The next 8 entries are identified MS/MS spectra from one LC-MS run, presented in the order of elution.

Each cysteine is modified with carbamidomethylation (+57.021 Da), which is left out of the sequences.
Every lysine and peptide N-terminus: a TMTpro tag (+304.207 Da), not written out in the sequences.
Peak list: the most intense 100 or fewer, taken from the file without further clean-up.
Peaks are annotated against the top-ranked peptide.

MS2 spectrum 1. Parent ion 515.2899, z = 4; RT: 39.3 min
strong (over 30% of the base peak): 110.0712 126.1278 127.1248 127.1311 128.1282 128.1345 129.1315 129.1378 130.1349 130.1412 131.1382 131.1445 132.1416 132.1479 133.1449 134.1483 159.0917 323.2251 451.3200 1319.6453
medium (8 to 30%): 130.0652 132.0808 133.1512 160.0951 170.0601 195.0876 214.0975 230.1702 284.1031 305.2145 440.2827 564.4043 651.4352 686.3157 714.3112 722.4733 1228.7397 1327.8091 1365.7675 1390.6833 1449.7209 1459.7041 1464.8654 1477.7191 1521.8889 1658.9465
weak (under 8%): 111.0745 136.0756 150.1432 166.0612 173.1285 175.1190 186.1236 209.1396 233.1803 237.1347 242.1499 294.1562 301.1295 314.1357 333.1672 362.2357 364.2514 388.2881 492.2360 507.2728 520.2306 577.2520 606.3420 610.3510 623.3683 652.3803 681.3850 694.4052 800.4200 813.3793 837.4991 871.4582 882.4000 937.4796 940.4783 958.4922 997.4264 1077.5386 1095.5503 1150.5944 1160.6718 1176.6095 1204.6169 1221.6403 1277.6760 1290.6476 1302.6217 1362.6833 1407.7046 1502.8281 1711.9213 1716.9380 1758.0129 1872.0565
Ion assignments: y1 at 451.32; y2 at 564.40; y3 at 651.44; y4 at 722.47; y5 at 837.50; y8 at 1160.67; b8 at 1221.64; b10 at 1407.70; b8-NH3 at 1204.62; b9-NH3 at 1319.65; b10-NH3 at 1390.68; b11-NH3 at 1477.72; int. HG at 195.09; int. VH-CO at 209.14; int. VH at 237.13; int. VHG at 294.16; immonium H at 110.07; immonium W at 159.09; tag ion at 305.21; reporter ion at 126.13; reporter ion at 127.12; reporter ion at 127.13; reporter ion at 128.13; reporter ion at 128.13; reporter ion at 129.13; reporter ion at 129.14; reporter ion at 130.13; reporter ion at 130.14; reporter ion at 131.14; reporter ion at 131.14; reporter ion at 132.14; reporter ion at 132.15; reporter ion at 133.14; reporter ion at 133.15; reporter ion at 134.15; immonium H+i at 111.07; immonium W+i at 160.10
First choice: WNVHGHVSDASIK (prob. 0.98)
Mods: only the fixed ones
From protein: Gamma-tubulin complex component 6 (Tubgcp6, A6K7J3)
Measured neutral mass: 2057.130 Da

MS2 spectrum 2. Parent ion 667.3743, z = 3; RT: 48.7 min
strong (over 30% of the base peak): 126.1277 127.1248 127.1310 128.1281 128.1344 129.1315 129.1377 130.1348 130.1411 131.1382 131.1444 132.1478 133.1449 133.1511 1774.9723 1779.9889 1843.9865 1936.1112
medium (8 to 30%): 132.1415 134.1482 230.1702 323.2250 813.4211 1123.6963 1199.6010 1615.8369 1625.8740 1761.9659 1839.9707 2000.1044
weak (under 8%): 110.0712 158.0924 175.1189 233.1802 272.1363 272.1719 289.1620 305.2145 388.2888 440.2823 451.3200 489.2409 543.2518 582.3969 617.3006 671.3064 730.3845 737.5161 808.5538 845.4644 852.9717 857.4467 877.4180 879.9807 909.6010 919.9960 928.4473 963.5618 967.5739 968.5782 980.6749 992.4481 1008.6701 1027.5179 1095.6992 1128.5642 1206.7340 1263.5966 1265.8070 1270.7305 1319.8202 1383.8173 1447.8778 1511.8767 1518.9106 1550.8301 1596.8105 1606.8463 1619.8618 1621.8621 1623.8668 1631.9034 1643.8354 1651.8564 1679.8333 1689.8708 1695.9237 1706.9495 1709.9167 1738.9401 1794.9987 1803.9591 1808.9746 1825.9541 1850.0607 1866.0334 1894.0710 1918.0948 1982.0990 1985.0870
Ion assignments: y1 at 175.12; y3 at 289.16; y5 at 489.24; y6 at 617.30; y7 at 730.38; y8 at 877.42; y9 at 992.45; y12 at 1263.60; b1 at 737.52; b2 at 808.55; b3 at 909.60; b4 at 1008.67; b5 at 1123.70; b6 at 1270.73; b7 at 1383.82; b8 at 1511.88; y1-NH3 at 158.09; y3-NH3 at 272.14; y8-CH4SO at 813.42; y9-CH4SO at 928.45; y10-CH4SO at 1027.52; y11-CH4SO at 1128.56; y12-CH4SO at 1199.60; b6-CH4SO at 1206.73; b7-CH4SO at 1319.82; b8-CH4SO at 1447.88; b9-CH4SO at 1518.91; b12-NH3 at 1808.97; a4 at 980.67; a5 at 1095.70; precursor at 2000.10; tag ion at 305.21; reporter ion at 126.13; reporter ion at 127.12; reporter ion at 127.13; reporter ion at 128.13; reporter ion at 128.13; reporter ion at 129.13; reporter ion at 129.14; reporter ion at 130.13; reporter ion at 130.14; reporter ion at 131.14; reporter ion at 131.14; reporter ion at 132.14; reporter ion at 132.15; reporter ion at 133.14; reporter ion at 133.15; reporter ion at 134.15
First choice: KATVDM(ox)LQAEGGR (prob. 0.90)
Mods: oxidation on M6
From protein: Microtubule-actin cross-linking factor 1 (Macf1, D3ZHV2)
Protein positions: 3331-3343
Measured neutral mass: 1999.101 Da

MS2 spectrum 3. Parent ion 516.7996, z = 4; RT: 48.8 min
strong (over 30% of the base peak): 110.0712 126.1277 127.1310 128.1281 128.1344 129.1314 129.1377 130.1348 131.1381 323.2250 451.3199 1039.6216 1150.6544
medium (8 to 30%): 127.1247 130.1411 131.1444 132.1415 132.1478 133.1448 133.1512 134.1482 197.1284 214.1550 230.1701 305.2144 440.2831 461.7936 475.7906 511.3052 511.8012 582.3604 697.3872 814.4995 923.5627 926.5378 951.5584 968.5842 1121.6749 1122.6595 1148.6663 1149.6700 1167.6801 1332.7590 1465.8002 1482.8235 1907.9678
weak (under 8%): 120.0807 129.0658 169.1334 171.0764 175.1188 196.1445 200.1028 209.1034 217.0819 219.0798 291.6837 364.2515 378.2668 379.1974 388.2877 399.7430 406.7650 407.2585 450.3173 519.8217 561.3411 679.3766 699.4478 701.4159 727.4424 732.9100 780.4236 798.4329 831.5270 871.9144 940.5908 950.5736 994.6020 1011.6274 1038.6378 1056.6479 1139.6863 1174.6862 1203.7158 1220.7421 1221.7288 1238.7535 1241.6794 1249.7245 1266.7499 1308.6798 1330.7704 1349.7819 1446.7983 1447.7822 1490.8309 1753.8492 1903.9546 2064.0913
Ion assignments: y1 at 451.32; y2 at 582.36; y2²⁺ at 291.68; y3 at 697.39; y4 at 798.43; y10 at 1447.78; b5 at 831.53; b6 at 968.58; b7 at 1039.62; b8 at 1167.68; b9 at 1266.75; b11 at 1482.82; y3-H2O at 679.38; y4-H2O at 780.42; b4-NH3 at 701.42; b5-NH3 at 814.50; b6-H2O at 950.57; b6-NH3 at 951.56; b6-H2O²⁺ at 475.79; b7-H2O²⁺ at 511.31; b8-H2O at 1149.67; b8-NH3 at 1150.65; b9-NH3 at 1249.72; b10-H2O at 1349.78; b11-NH3 at 1465.80; b11-H2O²⁺ at 732.91; a6 at 940.59; a7 at 1011.63; a8 at 1139.69; a9 at 1238.75; int. AQ at 200.10; int. HA at 209.10; int. TD at 217.08; immonium H at 110.07; tag ion at 305.21; reporter ion at 126.13; reporter ion at 127.12; reporter ion at 127.13; reporter ion at 128.13; reporter ion at 128.13; reporter ion at 129.13; reporter ion at 129.14; reporter ion at 130.13; reporter ion at 130.14; reporter ion at 131.14; reporter ion at 131.14; reporter ion at 132.14; reporter ion at 132.15; reporter ion at 133.14; reporter ion at 133.15; reporter ion at 134.15
First choice: QIATLHAQVTDMK (prob. 0.99)
Mods: only the fixed ones
From protein: Myosin-9 (Myh9, Q62812)
Protein positions: 1359-1371
Measured neutral mass: 2063.169 Da

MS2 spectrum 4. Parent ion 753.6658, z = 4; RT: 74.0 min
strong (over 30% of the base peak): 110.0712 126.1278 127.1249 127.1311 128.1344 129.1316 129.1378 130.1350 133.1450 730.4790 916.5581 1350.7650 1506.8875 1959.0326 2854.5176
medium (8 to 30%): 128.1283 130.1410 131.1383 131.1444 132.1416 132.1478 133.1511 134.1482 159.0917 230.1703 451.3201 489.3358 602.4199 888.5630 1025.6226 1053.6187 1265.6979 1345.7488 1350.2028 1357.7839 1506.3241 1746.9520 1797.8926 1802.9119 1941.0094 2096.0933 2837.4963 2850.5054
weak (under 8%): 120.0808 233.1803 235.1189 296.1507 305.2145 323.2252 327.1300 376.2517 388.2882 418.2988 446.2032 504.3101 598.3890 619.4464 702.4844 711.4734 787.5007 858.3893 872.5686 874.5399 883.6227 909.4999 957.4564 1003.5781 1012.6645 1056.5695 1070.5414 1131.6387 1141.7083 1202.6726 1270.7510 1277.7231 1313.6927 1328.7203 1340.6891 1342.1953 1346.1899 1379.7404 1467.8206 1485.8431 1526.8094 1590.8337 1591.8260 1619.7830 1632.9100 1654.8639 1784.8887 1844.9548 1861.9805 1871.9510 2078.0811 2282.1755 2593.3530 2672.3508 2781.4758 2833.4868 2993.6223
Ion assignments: y1 at 451.32; y2 at 883.62; y3 at 1012.66; y4 at 1141.71; y5 at 1270.75; y6 at 1357.78; y7 at 1485.84; y8 at 1632.91; y9 at 1746.95; y10 at 1861.98; y11 at 1959.03; y12 at 2096.09; y13 at 2282.18; b1 at 418.30; b2 at 489.34; b3 at 602.42; b4 at 730.48; b5 at 916.56; b6 at 1053.62; b8 at 1265.70; b9 at 1379.74; b10 at 1526.81; b11 at 1654.86; y7-H2O at 1467.82; y10-NH3 at 1844.95; y11-H2O at 1941.01; y12-H2O at 2078.08; a4 at 702.48; a5 at 888.56; a6 at 1025.62; precursor²⁺ at 1506.32; int. HP at 235.12; int. PDN at 327.13; immonium H at 110.07; immonium F at 120.08; immonium W at 159.09; tag ion at 305.21; reporter ion at 126.13; reporter ion at 127.12; reporter ion at 127.13; reporter ion at 128.13; reporter ion at 128.13; reporter ion at 129.13; reporter ion at 129.14; reporter ion at 130.14; reporter ion at 130.14; reporter ion at 131.14; reporter ion at 131.14; reporter ion at 132.14; reporter ion at 132.15; reporter ion at 133.15; reporter ion at 133.15; reporter ion at 134.15
First choice: LALQWHPDNFQSEEEKK (prob. 0.99)
Mods: only the fixed ones
From protein: DnaJ homolog subfamily C member 3 (Dnajc3, Q9R0T3)
Protein positions: 417-433
Measured neutral mass: 3010.634 Da
Looks chimeric with: AQEYIFK, 2+, precursor 753.94. Ions: b2 at 504.31; y2 at 598.39; y3 at 711.47; y4 at 874.54; b5 at 909.50; y5 at 1003.58; b6 at 1056.57; y6 at 1131.64

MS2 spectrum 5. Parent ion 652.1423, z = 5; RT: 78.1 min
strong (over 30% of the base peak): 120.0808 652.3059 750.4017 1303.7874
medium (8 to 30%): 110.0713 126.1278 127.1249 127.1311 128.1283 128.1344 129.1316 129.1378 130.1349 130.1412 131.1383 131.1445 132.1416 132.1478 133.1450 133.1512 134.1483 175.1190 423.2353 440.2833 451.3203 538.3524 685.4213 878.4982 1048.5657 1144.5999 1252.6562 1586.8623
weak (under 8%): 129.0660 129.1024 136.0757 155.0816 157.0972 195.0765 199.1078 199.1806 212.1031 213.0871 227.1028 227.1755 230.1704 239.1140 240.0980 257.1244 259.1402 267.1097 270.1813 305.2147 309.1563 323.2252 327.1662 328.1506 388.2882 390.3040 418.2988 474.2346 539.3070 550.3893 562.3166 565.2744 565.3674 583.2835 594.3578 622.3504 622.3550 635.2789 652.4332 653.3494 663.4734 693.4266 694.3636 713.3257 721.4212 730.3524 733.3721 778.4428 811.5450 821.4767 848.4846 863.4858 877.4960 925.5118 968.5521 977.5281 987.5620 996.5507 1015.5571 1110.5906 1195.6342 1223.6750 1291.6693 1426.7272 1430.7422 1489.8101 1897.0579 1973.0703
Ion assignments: y1 at 175.12; y4 at 539.31; y6 at 750.40; y7 at 863.49; y8 at 977.53; y9 at 1048.57; y10 at 1195.63; y11 at 1252.66; y6-NH3 at 733.37; int. QPT-H2O at 309.16; int. QPT at 327.17; int. PET at 328.15; int. PTQF at 474.23; immonium H at 110.07; immonium F at 120.08; immonium Y at 136.08; tag ion at 305.21; reporter ion at 126.13; reporter ion at 127.12; reporter ion at 127.13; reporter ion at 128.13; reporter ion at 128.13; reporter ion at 129.13; reporter ion at 129.14; reporter ion at 130.13; reporter ion at 130.14; reporter ion at 131.14; reporter ion at 131.14; reporter ion at 132.14; reporter ion at 132.15; reporter ion at 133.15; reporter ion at 133.15; reporter ion at 134.15
First choice: QQPTQFINPETPGYVGFANLPNQVHR (prob. 0.90)
Mods: only the fixed ones
Measured neutral mass: 3255.675 Da

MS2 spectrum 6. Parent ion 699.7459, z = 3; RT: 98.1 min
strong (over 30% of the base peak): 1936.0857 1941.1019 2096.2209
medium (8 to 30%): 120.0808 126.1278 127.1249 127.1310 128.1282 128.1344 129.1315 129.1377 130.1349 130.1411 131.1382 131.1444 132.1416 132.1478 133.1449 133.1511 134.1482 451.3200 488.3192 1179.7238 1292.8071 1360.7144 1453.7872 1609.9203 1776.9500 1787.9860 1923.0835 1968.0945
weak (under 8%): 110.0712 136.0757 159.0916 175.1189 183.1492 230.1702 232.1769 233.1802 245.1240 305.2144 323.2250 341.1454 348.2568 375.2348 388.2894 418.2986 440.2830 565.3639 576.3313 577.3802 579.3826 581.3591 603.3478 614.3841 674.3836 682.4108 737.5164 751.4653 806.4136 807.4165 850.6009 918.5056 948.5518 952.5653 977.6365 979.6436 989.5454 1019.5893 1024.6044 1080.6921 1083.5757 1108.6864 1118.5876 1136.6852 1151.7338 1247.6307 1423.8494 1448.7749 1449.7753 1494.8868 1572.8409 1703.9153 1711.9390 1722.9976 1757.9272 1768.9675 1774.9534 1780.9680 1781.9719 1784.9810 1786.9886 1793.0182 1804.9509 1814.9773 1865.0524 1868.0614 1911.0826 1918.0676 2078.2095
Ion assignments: y1 at 175.12; y3 at 375.23; y4 at 488.32; y5 at 603.35; y6 at 674.38; y8 at 918.51; y9 at 989.55; y10 at 1118.59; y11 at 1247.63; y12 at 1360.71; b1 at 737.52; b2 at 850.60; b3 at 979.64; b4 at 1108.69; b5 at 1179.72; b6 at 1292.81; b7 at 1423.85; b8 at 1494.89; b9 at 1609.92; b10 at 1723.00; y2-NH3 at 245.12; b5-H2O²⁺ at 581.36; a4 at 1080.69; a5 at 1151.73; tag ion at 305.21; reporter ion at 126.13; reporter ion at 127.12; reporter ion at 127.13; reporter ion at 128.13; reporter ion at 128.13; reporter ion at 129.13; reporter ion at 129.14; reporter ion at 130.13; reporter ion at 130.14; reporter ion at 131.14; reporter ion at 131.14; reporter ion at 132.14; reporter ion at 132.15; reporter ion at 133.14; reporter ion at 133.15; reporter ion at 134.15
First choice: KLEEALMADILSR (prob. 0.99)
Mods: only the fixed ones
Measured neutral mass: 2096.216 Da

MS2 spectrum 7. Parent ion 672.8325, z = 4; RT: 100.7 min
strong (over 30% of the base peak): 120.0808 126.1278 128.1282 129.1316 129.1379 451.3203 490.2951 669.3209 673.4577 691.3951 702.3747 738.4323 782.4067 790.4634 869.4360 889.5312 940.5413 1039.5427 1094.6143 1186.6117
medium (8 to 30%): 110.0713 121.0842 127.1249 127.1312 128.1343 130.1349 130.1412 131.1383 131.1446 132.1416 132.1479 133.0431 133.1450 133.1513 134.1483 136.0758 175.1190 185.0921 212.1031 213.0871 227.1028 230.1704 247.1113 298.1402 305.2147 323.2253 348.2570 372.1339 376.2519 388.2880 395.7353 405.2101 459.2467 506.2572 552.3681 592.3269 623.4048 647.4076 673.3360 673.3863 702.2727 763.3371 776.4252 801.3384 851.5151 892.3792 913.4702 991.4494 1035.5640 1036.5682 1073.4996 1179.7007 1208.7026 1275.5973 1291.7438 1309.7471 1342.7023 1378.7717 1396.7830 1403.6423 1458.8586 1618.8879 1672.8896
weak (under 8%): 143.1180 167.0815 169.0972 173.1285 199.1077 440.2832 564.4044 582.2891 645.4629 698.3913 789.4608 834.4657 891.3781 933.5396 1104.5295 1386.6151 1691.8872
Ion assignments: y1 at 175.12; y3 at 405.21; y4 at 506.26; y5 at 669.32; y6 at 782.41; y7 at 869.44; y9 at 1039.54; y10 at 1186.61; y12 at 1342.70; b1 at 376.25; b2 at 490.30; b4 at 702.37; b6 at 913.47; b7 at 1073.50; b10 at 1403.64; b10-NH3 at 1386.62; a1 at 348.26; int. PD-CO at 185.09; int. NP at 212.10; int. PD at 213.09; int. PNC at 372.13; int. PNCCLG at 702.27; immonium F at 120.08; immonium C(cam) at 133.04; immonium Y at 136.08; tag ion at 305.21; reporter ion at 126.13; reporter ion at 127.12; reporter ion at 127.13; reporter ion at 128.13; reporter ion at 128.13; reporter ion at 129.13; reporter ion at 129.14; reporter ion at 130.13; reporter ion at 130.14; reporter ion at 131.14; reporter ion at 131.14; reporter ion at 132.14; reporter ion at 132.15; reporter ion at 133.15; reporter ion at 133.15; reporter ion at 134.15; immonium F+i at 121.08
First choice: ANPDPNCCLGVFGLSLYTTER (prob. 0.99)
Mods: only the fixed ones
From protein: Transformer-2 protein homolog beta (Tra2b, P62997)
Protein positions: 112-132
Measured neutral mass: 2687.301 Da

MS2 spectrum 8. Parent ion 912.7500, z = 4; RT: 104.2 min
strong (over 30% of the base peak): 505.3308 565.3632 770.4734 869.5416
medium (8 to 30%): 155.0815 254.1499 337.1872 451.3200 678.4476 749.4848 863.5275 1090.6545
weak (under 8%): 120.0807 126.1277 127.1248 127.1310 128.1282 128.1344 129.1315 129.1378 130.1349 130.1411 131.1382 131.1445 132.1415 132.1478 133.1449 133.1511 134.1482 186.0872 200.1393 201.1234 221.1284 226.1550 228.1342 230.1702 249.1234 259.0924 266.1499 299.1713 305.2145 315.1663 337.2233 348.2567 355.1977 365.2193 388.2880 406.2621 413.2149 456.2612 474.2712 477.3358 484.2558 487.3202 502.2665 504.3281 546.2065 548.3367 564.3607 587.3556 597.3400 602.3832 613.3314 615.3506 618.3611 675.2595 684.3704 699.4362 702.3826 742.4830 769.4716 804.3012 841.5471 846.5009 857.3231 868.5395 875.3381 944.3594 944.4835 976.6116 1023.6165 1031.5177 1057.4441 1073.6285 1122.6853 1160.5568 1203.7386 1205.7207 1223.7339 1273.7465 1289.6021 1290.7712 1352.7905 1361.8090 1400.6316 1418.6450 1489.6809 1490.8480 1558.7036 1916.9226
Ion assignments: y1 at 451.32; y2 at 565.36; y3 at 678.45; y4 at 749.48; y5 at 863.53; y6 at 976.61; y7 at 1090.65; y8 at 1203.74; y9 at 1290.77; y10 at 1361.81; y11 at 1490.85; b1 at 406.26; b2 at 505.33; b3 at 602.38; b4 at 699.44; b5 at 770.47; b6 at 869.54; b8 at 1023.62; b9 at 1122.69; b10 at 1223.73; y2-NH3 at 548.34; y5-NH3 at 846.50; y7-NH3 at 1073.63; y9-NH3 at 1273.75; b2-H2O at 487.32; b10-H2O at 1205.72; b11-H2O at 1352.79; a2 at 477.34; a5 at 742.48; a6 at 841.55; int. PG at 155.08; int. GQ at 186.09; int. IN-CO at 200.14; int. VT at 201.12; int. TF-CO at 221.13; int. IN at 228.13; int. TF at 249.12; int. VPG at 254.15; int. EE at 259.09; int. PPA at 266.15; int. LNA at 299.17; int. SIN at 315.17; int. PGVT at 355.20; int. VPPA at 365.22; int. NLNA at 413.21; int. PGVTF at 502.27; int. PGVTFL at 615.35; immonium F at 120.08; tag ion at 305.21; reporter ion at 126.13; reporter ion at 127.12; reporter ion at 127.13; reporter ion at 128.13; reporter ion at 128.13; reporter ion at 129.13; reporter ion at 129.14; reporter ion at 130.13; reporter ion at 130.14; reporter ion at 131.14; reporter ion at 131.14; reporter ion at 132.14; reporter ion at 132.15; reporter ion at 133.14; reporter ion at 133.15; reporter ion at 134.15
First choice: TVPPAVPGVTFLSGGQSEEEASINLNAINK (prob. 0.99)
Mods: only the fixed ones
Measured neutral mass: 3646.971 Da

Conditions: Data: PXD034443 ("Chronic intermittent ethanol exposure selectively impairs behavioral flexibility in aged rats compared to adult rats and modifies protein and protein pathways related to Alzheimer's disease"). The sample derives from Rattus norvegicus. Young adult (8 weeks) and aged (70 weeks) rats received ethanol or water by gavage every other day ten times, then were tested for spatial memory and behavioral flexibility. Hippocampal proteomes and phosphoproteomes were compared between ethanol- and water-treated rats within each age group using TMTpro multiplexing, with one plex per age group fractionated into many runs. Recorded for this sample: material: hippocampus; time: young adult (8 weeks old at start); tmt mix: ethanol gavage and water gavage rats; fraction: 7. Protein cleavage by trypsin. Acquisition was done on Q Exactive HF.